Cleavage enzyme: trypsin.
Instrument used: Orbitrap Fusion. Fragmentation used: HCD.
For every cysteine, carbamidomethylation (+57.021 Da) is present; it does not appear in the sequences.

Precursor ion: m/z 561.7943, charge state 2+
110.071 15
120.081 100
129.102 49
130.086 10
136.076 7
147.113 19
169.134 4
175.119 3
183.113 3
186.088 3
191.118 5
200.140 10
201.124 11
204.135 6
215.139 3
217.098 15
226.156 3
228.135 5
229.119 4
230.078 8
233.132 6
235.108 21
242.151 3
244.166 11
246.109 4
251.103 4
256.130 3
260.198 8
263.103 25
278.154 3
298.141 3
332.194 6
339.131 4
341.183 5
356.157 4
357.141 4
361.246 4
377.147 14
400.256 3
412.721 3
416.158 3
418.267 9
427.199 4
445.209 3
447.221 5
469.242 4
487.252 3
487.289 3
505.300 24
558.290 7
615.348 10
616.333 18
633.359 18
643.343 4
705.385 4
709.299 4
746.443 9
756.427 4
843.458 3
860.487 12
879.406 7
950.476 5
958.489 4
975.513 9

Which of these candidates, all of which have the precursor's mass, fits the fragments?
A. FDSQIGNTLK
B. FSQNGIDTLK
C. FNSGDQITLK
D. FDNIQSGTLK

Choice D (FDNIQSGTLK). Totals of matched b and y ions: 6 for A, 5 for B, 4 for C and 11 for D.

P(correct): 0.99
Identified fragments:
y1: 147.11
y2: 260.20
y3: 361.25
y4: 418.27
y5: 505.30
y6: 633.36
y7: 746.44
y8: 860.49
y9: 975.51
b2: 263.10
b3: 377.15
y1-H2O: 129.10
y1-NH3: 130.09
y4-H2O: 400.26
y5-H2O: 487.29
y6-H2O: 615.35
y6-NH3: 616.33
y8-NH3: 843.46
y9-NH3: 958.49
a2: 235.11
internal NI-CO: 200.14
internal TL: 215.14
internal NI: 228.14
internal DN: 230.08
internal IQ: 242.15
internal SGT: 246.11
imm F: 120.08